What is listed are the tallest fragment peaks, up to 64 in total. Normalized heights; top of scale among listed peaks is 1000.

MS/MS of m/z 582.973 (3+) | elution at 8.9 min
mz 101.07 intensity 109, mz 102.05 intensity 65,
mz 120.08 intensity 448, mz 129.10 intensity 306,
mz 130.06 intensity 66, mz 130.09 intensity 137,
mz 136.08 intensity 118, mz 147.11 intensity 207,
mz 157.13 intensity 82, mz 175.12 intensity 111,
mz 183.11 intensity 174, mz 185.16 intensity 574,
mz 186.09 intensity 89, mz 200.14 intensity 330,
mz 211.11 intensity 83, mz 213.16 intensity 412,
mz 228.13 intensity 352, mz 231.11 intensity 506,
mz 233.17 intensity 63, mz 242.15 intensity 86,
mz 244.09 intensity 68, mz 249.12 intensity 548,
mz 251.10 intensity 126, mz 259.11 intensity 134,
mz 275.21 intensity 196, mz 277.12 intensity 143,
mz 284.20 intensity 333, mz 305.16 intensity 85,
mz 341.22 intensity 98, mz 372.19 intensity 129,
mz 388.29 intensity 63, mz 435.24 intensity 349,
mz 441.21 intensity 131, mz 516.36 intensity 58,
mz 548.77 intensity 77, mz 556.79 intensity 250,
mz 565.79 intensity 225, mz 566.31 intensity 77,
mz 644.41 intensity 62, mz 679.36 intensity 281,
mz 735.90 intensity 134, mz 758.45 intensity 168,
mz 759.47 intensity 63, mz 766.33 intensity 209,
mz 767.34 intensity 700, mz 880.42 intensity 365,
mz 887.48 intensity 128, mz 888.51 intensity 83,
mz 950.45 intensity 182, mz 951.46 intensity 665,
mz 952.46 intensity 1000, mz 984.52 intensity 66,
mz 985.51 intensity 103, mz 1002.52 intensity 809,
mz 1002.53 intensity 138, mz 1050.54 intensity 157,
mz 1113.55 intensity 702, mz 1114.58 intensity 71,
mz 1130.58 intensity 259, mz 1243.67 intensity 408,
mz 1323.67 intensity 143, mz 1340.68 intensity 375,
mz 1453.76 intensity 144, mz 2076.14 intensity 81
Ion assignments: 147.11 (y1), 275.21 (y2), 388.29 (y3), 516.36 (y4), 644.41 (y5), 758.45 (y6), 887.48 (y7), 1002.52 (y8), 1130.58 (y9), 565.79 (y9++), 1243.67 (y10), 679.36 (y11++), 735.90 (y12++), 277.12 (b2), 129.10 (y1-H2O), 130.09 (y1-NH3), 984.52 (y8-H2O), 985.51 (y8-NH3), 1113.55 (y9-NH3), 556.79 (y9-H2O++), 1340.68 (y11-NH3), 1453.76 (y12-NH3), 259.11 (b2-H2O), 372.19 (b3-H2O), 102.05 (a1), 249.12 (a2), 200.14 (int LN-CO), 228.13 (int LN), 242.15 (int LQ), 244.09 (int QD), 341.22 (int LNL), 101.07 (imm(Q)), 120.08 (imm(F))
Ranking:
1) EFLNLQDENQQLKK (99%)
Calculated mass: 1745.8948 Da
Intensity explained: 51%
Bond coverage: 12 of 13
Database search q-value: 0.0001
Neutral mass: 1745.897 Da

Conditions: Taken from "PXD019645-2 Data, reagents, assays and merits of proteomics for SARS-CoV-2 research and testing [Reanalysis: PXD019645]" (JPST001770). Proteins were subjected to digestion with trypsin. Instrument of acquisition: Orbitrap Fusion Lumos.